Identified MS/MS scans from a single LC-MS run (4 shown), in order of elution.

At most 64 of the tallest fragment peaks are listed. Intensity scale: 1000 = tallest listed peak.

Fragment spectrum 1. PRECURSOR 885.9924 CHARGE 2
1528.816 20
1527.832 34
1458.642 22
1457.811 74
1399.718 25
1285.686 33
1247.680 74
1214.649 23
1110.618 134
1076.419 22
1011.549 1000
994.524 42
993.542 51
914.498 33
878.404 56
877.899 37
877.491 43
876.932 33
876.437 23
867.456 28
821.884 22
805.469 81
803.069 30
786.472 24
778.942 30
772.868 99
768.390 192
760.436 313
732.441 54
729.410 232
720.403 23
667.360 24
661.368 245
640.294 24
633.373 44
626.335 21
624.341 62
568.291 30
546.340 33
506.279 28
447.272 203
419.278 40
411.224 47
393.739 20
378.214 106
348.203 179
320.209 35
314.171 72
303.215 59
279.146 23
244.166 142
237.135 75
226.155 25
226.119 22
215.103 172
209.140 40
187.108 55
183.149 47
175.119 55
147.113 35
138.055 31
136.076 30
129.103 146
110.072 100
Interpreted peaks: 110.072 is immonium H; 129.103 is y1-H2O; 147.113 is y1; 187.108 is a2; 209.140 is internal HV-CO; 215.103 is b2; 226.155 is y2-H2O; 237.135 is internal HV; 244.166 is y2; 314.171 is b3; 348.203 is internal PIH; 411.224 is b4; 447.272 is internal VPIH; 506.279 is y9 2+; 624.341 is y11 2+; 633.373 is a6; 640.294 is internal PPTTEN; 661.368 is b6; 720.403 is y13-H2O 2+; 729.410 is y13 2+; 732.441 is a7; 760.436 is b7; 778.942 is y14 2+; 914.498 is y8; 993.542 is y9-H2O; 994.524 is y9-NH3; 1011.549 is y9; 1110.618 is y10; 1247.680 is y11; 1285.686 is b12; 1399.718 is b13; 1457.811 is y13; 1527.832 is b14
Assignment: N(+0.98)VVPIHVPPTTENKPK - secure, 99%
Calculated mass: 1769.9676 Da; Stretches of unproven order: N1-V2, P9-E12

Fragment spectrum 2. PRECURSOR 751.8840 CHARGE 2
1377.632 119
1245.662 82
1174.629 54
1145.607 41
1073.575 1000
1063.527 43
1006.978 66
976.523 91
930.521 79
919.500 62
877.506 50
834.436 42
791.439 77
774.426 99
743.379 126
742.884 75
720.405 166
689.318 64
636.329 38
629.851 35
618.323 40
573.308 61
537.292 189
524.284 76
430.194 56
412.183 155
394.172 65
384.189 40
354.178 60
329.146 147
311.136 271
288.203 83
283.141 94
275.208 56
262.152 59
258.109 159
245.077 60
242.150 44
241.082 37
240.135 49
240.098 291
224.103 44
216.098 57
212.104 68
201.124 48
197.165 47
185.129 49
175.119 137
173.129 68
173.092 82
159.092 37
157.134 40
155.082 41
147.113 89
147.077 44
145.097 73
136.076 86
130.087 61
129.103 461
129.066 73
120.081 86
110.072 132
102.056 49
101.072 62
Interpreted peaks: 101.072 is immonium Q; 102.056 is a1; 120.081 is immonium F; 129.066 is internal GA; 145.097 is internal AT-CO; 155.082 is internal PG; 173.092 is internal AT; 175.119 is y1; 212.104 is internal PGG; 240.098 is b2-H2O; 240.135 is internal AAP; 241.082 is b2-NH3; 258.109 is b2; 262.152 is y2; 283.141 is internal PGGA; 311.136 is b3-H2O; 329.146 is b3; 354.178 is internal PGGAA; 412.183 is b4-H2O; 430.194 is b4; 537.292 is y11 2+; 720.405 is y6; 742.884 is parent-H2O 2+; 743.379 is parent-NH3 2+; 791.439 is y7; 919.500 is y9; 976.523 is y10; 1073.575 is y11; 1174.629 is y12; 1245.662 is y13
Assignment: Q(+0.98)QATPGGAAPTIFSR - probable, 85%; QQ(+0.98)ATPGGAAPTIFSR - outside chance, 10%
The doubt is over which residue is modified.
Calculated mass: 1501.7525 Da; Stretches of unproven order: Q1-Q2, G7-A8, P10-F13

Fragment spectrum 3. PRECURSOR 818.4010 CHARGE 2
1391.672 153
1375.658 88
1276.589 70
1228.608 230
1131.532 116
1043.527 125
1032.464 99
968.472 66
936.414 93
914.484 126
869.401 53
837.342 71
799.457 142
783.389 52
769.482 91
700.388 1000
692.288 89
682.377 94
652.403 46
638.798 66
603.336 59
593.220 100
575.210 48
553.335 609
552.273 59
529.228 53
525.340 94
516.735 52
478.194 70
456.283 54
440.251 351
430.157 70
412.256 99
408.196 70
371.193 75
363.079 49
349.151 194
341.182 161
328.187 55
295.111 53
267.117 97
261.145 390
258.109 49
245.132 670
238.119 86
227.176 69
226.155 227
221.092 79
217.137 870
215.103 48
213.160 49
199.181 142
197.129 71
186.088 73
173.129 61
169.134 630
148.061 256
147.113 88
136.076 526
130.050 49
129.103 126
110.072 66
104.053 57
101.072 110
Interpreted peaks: 101.072 is immonium Q; 104.053 is immonium M; 130.050 is y1-H2O; 136.076 is immonium Y; 148.061 is y1; 169.134 is internal VP-CO; 186.088 is internal GQ; 197.129 is internal VP; 213.160 is internal VL; 215.103 is internal DV; 217.137 is a2; 221.092 is internal YG; 226.155 is internal PK; 245.132 is b2; 258.109 is internal QE; 261.145 is y2; 267.117 is internal MY-CO; 295.111 is internal MY; 328.187 is internal DVL; 341.182 is internal PKD; 349.151 is internal YGQ; 408.196 is b3; 430.157 is internal GQED; 440.251 is internal DVPK; 456.283 is internal KDVL; 478.194 is internal YGQE; 553.335 is internal PKDVL; 603.336 is y5; 638.798 is b11 2+; 682.377 is y6-H2O; 700.388 is y6; 799.457 is y7; 837.342 is b7; 914.484 is y8; 936.414 is b8; 1043.527 is y9; 1228.608 is y11; 1276.589 is b11; 1375.658 is b12; 1391.672 is y12
Assignment: LMYGQEDVPKDVLE - secure, 99%
Calculated mass: 1634.7862 Da; Stretches of unproven order: L1-M2, G4-Q5, K10-D11

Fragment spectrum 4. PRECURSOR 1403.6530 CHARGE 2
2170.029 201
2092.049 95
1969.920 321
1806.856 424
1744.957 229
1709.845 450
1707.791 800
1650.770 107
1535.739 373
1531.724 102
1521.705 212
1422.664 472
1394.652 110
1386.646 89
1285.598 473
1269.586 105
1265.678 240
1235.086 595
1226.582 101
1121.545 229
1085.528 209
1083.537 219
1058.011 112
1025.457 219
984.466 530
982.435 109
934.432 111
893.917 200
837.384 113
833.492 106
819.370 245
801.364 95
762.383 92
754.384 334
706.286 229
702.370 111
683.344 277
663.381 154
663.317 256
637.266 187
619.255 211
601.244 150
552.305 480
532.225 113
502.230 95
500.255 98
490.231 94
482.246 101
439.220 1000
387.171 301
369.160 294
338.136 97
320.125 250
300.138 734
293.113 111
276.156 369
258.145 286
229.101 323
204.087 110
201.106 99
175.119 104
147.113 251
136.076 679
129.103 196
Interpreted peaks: 129.103 is y1-H2O; 136.076 is immonium Y; 147.113 is y1; 201.106 is internal PM-CO; 229.101 is internal PM; 258.145 is y2-H2O; 276.156 is y2; 293.113 is internal YE; 300.138 is internal PMA; 320.125 is b3-H2O; 338.136 is b3; 387.171 is internal PMAS; 439.220 is y3; 500.255 is internal PMASL; 552.305 is y4; 619.255 is b6-H2O; 637.266 is b6; 663.317 is internal PMASLY; 683.344 is y5; 706.286 is b7-H2O; 754.384 is y6; 819.370 is b8-H2O; 837.384 is b8; 982.435 is b9-H2O; 984.466 is y8; 1083.537 is y9; 1085.528 is y19 2+; 1226.582 is y22-NH3 2+; 1235.086 is y22 2+; 1285.598 is y11; 1394.652 is parent-H2O 2+; 1422.664 is y12; 1521.705 is b14; 1535.739 is y13; 1650.770 is y14; 1707.791 is y15; 1806.856 is y16; 1969.920 is y17; 2170.029 is y19
Assignment: SSYPMASLYVGDLHSDVTEAMLYEK - secure, 99%
Calculated mass: 2805.2877 Da; Stretches of unproven order: S1-Y3, P4-A6, S7-L8, S15-D16, T18-E19

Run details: Species: Homo sapiens. Conditions of this sample: material: bladder tissue; method: LC-MS/MS, Q Exactive HF. How were the ions fragmented? By HCD.